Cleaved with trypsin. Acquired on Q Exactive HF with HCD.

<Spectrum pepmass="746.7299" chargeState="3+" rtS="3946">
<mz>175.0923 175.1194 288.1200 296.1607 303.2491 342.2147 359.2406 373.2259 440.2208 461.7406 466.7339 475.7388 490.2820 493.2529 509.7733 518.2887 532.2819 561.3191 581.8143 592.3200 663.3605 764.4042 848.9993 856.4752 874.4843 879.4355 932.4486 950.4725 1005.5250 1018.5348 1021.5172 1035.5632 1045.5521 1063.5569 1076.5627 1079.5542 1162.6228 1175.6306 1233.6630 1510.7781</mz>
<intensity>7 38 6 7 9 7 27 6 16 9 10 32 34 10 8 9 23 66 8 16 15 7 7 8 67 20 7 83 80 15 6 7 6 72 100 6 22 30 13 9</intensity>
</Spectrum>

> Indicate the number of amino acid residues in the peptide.
It contains 20 residues.

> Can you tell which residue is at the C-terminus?
Arginine (R).

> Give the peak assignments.
y(8) (1076.5627), b(10) (950.4725), y(7) (1005.5250), b(11) (1063.5569), y(6) (874.4843), y(4) (561.3191), y(1) (175.1194), y(3) (490.2820), b(10) 2+ (475.7388), y(9) (1175.6306), y(2) (359.2406), b(11) 2+ (532.2819), b(12) (1162.6228), b(9) (879.4355), b(9) 2+ (440.2208), b(6) (592.3200), b(7) (663.3605), b(13) (1233.6630), b(5) (493.2529), b(10)-H2O 2+ (466.7339), b(12) 2+ (581.8143), y(6)-H2O (856.4752), a(11) (1035.5632), b(8) (764.4042), y(2)-NH3 (342.2147), y(5) 2+ (373.2259), b(11)-H2O (1045.5521), int ATD (288.1200)

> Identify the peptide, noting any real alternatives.
GLGHQVATDALVAMEK[Propionyl]AMK[Propionyl]R 0.90